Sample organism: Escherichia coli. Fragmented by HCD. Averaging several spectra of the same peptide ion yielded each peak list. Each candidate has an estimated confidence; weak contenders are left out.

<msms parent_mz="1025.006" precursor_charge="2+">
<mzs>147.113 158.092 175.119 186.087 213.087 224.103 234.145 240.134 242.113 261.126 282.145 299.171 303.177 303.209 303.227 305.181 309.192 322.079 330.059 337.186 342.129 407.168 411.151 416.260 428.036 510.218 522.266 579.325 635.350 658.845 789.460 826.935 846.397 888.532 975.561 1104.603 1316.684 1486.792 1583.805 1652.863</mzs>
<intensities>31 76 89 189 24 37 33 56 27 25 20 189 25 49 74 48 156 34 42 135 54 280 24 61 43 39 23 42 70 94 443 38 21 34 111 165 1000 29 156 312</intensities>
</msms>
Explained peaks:
- y1, 175.119
- y2, 303.177
- y3, 416.260
- y4, 579.325
- y6, 789.460
- y7, 888.532
- y8, 975.561
- y9, 1104.603
- y11, 1316.684
- y11++, 658.845
- y13, 1486.792
- b2, 186.087
- b3, 299.171
- y15-H3PO4, 1652.863
- y15-H3PO4++, 826.935
- b3-NH3, 282.145
- b6-H3PO4, 522.266
- b7-H3PO4, 635.350
- a2, 158.092
- internal PD, 213.087
- internal PS[Phospho]G, 322.079
- internal PDE, 342.129
Best hit: NAIPS[Phospho]GIPDESVPLYLQR
Confidence: firm
Formula: C88H142N23O31P; Cleavages seen: 12 of 17; From protein: Uncharacterized protein YibT (yibT, Q2M7R5); Residues: 36-53